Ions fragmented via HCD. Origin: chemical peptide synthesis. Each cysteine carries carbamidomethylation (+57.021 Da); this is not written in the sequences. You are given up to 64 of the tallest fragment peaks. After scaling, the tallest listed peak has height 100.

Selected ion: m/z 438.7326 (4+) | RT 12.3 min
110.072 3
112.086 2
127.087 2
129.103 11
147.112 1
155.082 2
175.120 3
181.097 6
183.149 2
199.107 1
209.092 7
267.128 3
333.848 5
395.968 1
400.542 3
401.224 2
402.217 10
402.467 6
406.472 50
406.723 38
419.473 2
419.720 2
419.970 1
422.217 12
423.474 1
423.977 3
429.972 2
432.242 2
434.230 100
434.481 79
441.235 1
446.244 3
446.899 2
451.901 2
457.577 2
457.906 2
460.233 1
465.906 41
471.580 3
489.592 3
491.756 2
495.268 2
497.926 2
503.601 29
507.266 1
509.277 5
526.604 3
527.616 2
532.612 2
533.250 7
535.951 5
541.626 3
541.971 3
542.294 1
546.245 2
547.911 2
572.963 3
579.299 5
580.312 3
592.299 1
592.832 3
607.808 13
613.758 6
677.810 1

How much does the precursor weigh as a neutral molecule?
1750.901 Da, where the mass equals 4 times (m/z − 1.00728).

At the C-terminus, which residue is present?
Arginine (R)

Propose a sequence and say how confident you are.
EPLGRAERPGRPCTR, probability 0.99

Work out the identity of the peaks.
imm R-NH3 (112.086), int PG-CO (127.087), int PG (155.082), y1 (175.120), a2 (199.107), b2-H2O (209.092), y4(2+) (267.128), y8(3+) (333.848), y10(3+) (400.542), y14(4+) (406.472), y14(4+) M+1 (406.723), y7(2+) (422.217), precursor-H2O(4+) (434.230), precursor-NH3(4+) (434.481), b8-H2O(2+) (446.244), y12(3+) (471.580), y8-NH3(2+) (491.756), b9-NH3(2+) (495.268), y13(3+) (509.277), b14(3+) (526.604), y4 (533.250), y14(3+) (541.626)